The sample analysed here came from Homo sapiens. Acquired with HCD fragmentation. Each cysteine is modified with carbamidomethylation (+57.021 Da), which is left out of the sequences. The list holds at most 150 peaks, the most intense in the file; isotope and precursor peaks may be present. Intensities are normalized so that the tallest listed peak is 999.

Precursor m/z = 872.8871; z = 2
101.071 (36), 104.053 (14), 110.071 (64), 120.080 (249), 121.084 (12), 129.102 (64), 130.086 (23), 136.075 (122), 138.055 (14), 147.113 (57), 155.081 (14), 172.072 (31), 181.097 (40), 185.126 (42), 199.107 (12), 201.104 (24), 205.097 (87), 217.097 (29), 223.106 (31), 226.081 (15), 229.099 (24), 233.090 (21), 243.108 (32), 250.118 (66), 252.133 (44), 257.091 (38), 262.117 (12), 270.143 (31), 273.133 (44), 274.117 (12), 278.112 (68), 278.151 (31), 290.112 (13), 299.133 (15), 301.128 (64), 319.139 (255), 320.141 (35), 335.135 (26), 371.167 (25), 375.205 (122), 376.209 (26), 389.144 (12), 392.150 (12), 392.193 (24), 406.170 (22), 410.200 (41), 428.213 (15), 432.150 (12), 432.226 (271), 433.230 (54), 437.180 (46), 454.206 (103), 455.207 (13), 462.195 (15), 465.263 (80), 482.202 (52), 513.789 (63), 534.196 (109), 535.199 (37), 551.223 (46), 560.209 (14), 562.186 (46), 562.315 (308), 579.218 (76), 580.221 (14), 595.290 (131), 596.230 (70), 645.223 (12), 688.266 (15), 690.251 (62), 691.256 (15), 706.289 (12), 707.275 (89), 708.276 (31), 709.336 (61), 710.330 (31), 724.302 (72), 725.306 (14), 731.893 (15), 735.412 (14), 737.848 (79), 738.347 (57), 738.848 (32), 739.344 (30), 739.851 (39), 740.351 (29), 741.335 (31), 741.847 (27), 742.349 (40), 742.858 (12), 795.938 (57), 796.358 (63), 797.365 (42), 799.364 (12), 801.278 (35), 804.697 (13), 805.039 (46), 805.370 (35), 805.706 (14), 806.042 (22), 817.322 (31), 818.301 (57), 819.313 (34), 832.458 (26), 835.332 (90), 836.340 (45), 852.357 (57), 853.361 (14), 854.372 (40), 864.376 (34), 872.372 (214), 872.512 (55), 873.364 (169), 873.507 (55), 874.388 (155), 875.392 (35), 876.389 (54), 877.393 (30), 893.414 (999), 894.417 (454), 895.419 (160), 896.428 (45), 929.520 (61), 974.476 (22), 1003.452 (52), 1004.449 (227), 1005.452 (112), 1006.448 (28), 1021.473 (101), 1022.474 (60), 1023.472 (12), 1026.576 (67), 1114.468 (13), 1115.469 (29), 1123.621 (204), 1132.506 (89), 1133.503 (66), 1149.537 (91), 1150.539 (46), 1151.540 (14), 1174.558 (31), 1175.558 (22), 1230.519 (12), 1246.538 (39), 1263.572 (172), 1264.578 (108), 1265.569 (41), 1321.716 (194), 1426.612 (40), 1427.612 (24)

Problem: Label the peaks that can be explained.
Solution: y1 at 147.113; y2 at 278.151; y3 at 375.205; y4 at 432.226; y5 at 595.290; y6 at 709.336; y7 at 796.358; y8 at 893.414; y9 at 1021.473; y10 at 1149.537; y11 at 1263.572; y14^2+ at 799.364; b2 at 205.097; b3 at 319.139; b4 at 482.202; b6 at 724.302; b7 at 852.357; y1-H2O at 129.102; y1-NH3 at 130.086; y8-NH3 at 876.389; y9-H2O at 1003.452; y9-NH3 at 1004.449; y10-NH3 at 1132.506; y11-NH3 at 1246.538; b3-H2O at 301.128; b5-NH3 at 579.218; b6-H2O at 706.289; b6-NH3 at 707.275; b7-NH3 at 835.332; a4 at 454.206; precursor-NH3^2+ at 864.376; internal GP at 155.081; internal GN at 172.072; internal PM-CO at 201.104; internal PM at 229.099; internal NQ at 243.108; internal NY-CO at 250.118; internal NY at 278.112; internal PSN at 299.133; internal GNY at 335.135; internal NQQ at 371.167; internal YNQ at 406.170; internal PSNY at 462.195; immonium Q at 101.071; immonium M at 104.053; immonium F at 120.080; immonium Y at 136.075; immonium F M+1 at 121.084; b3 M+1 at 320.141; y3 M+1 at 376.209; y4 M+1 at 433.230; a4 M+1 at 455.207; b5-NH3 M+1 at 580.221; b6-NH3 M+1 at 708.276; b6 M+1 at 725.306; y7 M+1 at 797.365; b7-NH3 M+1 at 836.340; b7 M+1 at 853.361; y8-NH3 M+1 at 877.393; y8 M+1 at 894.417; y8 M+2 at 895.419; y8 M+3 at 896.428; y9-NH3 M+1 at 1005.452; y9-NH3 M+2 at 1006.448; y9 M+1 at 1022.474; y9 M+2 at 1023.472; y10-NH3 M+1 at 1133.503; y10 M+1 at 1150.539; y10 M+2 at 1151.540; y11 M+1 at 1264.578

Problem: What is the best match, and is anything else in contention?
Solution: FGNYNQQPSNYGPMK, confident

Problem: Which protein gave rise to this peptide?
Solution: Heterogeneous nuclear ribonucleoproteins A2/B1 (HNRNPA2B1, P22626), residues 303 to 317.

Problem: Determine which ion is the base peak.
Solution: The ion observed at m/z 893.414 is y8. It represents the last 8 residues (PSNYGPMK), charge 1+.